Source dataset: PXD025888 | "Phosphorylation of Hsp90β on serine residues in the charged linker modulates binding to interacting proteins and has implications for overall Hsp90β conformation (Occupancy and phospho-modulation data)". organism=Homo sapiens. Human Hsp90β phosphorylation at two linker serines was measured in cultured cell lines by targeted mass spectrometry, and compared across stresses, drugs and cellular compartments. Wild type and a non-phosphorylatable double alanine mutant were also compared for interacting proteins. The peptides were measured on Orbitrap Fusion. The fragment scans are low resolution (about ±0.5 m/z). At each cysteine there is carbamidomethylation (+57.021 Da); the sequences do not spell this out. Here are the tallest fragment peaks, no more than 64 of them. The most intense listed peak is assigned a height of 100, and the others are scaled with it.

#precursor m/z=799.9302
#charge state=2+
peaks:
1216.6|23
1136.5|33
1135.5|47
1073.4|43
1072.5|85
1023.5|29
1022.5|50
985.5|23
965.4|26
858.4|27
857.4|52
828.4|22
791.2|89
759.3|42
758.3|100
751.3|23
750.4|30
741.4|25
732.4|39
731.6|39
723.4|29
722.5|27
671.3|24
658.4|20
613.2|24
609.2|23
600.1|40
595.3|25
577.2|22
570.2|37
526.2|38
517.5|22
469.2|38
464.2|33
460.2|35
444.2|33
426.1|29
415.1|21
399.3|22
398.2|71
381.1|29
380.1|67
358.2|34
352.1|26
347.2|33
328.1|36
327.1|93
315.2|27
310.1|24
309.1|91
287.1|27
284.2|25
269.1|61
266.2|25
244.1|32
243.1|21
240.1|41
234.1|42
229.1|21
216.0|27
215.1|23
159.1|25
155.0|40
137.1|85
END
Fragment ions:
137.1	y1-18
155.0	y1
216.0	b2-18
234.1	b2
266.2	y2-18
284.2	y2
347.2	b3-18
464.2	b4
577.2	b5
658.4	b13^2
791.2	p-18^2
828.4	y8
965.4	y9
1022.5	y10
1023.5	y10 13C
1135.5	y11
1136.5	y11 13C
1216.6	b12
Top candidate: K(+8)PMVLGHEASGTVEK(+8), confident, 99%
Chemical formula: C56[13C]12H115N15[15N]4O22S
Backbone bonds with an ion: 8 of 14
Protein: Sorbitol dehydrogenase (SORD, Q00796)
Location: 64-78
Organism: Homo sapiens
Order not fixed by the main ion series: K1-P2, M3-V4, E8-T12